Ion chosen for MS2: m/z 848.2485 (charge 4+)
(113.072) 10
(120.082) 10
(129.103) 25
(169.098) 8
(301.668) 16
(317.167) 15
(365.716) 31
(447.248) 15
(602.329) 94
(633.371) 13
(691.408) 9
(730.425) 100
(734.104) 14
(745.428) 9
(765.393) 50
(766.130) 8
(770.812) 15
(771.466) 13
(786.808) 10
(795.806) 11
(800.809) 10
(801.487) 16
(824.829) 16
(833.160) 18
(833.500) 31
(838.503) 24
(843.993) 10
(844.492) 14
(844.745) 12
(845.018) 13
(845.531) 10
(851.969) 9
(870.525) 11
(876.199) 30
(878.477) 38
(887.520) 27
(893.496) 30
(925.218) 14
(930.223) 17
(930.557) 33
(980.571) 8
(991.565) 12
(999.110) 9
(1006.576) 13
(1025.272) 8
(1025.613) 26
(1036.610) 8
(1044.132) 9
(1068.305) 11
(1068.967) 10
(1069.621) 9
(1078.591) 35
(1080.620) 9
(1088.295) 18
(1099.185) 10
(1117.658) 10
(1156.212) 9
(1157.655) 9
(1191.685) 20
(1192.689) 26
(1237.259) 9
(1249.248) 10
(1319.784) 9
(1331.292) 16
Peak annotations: y6 at 602.329; y6 2+ at 301.668; y7 +Y at 765.393; y8 +L at 878.477; y9 +I at 991.565; y10 +S at 1078.591; y11 +L at 1191.685; y12 +K at 1319.784; y15 2+ +KKL at 845.018; y28 3+ at 1025.272; y29 3+ +M at 1068.967; b3 +KGM at 317.167; b14 2+ at 745.428; b21 3+ at 771.466; b25 3+ at 930.223; b2-NH3 at 169.098; prec-NH3 4+ at 843.993; imm. F at 120.082; b25 3+ M+1 at 930.557; y28 3+ M+1 at 1025.613; y11 M+1 at 1192.689
Plausible peptides:
* KGMPVTARVVFVFGPDKKLKLSILYPATTGR | fairly high, 90%
Elemental formula: C158H261N41O39S | Precursor error: +6.7 ppm | Matched intensity: 40% | Bond coverage: 11 of 30 | Protein match: Peroxiredoxin-6 (PRDX6, P30041) | Protein positions: 125-155 | Protein's organism: Homo sapiens

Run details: In terms of species, the sample is from Homo sapiens. Dissociation method: HCD.